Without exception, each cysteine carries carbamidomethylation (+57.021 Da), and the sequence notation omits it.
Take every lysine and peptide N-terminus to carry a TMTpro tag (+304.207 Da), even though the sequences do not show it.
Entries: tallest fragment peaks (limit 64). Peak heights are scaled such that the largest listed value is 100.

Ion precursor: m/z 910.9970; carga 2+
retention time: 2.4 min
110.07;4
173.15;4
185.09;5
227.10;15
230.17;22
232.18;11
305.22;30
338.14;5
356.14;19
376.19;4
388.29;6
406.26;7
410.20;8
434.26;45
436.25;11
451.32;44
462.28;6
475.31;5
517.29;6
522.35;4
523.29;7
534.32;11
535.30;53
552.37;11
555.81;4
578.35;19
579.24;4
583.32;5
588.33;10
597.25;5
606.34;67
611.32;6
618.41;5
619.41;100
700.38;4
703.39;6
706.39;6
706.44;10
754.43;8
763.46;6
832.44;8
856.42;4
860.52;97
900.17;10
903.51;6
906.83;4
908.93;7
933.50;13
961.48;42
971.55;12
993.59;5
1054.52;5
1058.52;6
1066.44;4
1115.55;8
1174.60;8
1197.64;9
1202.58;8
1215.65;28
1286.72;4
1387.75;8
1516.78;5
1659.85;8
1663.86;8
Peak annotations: int. SP = 185.09, int. PE = 227.10, whole tag = 305.22, int. PEE = 356.14, a(1) = 406.26, int. PGSPA = 410.20, b(1) = 434.26, y(1) = 451.32, b(2)-H2O = 517.29, y(2) = 522.35, b(2) = 535.30, a(3) = 578.35, b(3)-H2O = 588.33, int. PEEPGS = 597.25, b(3) = 606.34, y(3) = 619.41, b(4) = 703.39, y(4) = 706.44, y(5) = 763.46, b(5) = 832.44, y(6) = 860.52, b(6) = 961.48, y(7)-H2O = 971.55, b(7) = 1058.52, b(8) = 1115.55, y(9)-H2O = 1197.64, b(9) = 1202.58, y(9) = 1215.65, y(11) = 1387.75
Call: ETAPEEPGSPAK
Confidence in the match: 0.99
Molecular formula: C67[13C]14H131N15[15N]4O27
Calculated monoisotopic mass: 1819.9813 Da
Precursor mass error: -1.0 ppm
Explained intensity: 74%
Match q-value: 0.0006
Source protein: Beta-adducin (ADD2, P35612)
Species: Homo sapiens
Precursor neutral mass: 1819.979 Da
Order not shown by the fragments: none

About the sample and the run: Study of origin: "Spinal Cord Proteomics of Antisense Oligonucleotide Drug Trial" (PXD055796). Species sampled: Homo sapiens. Sample conditions: run type: fraction series; material: spinal cord tissue; extract: high-pH reversed-phase peptide fraction; fraction: 43. Protease: trypsin. Tandem mass spectra were obtained on Orbitrap Astral by means of HCD fragmentation.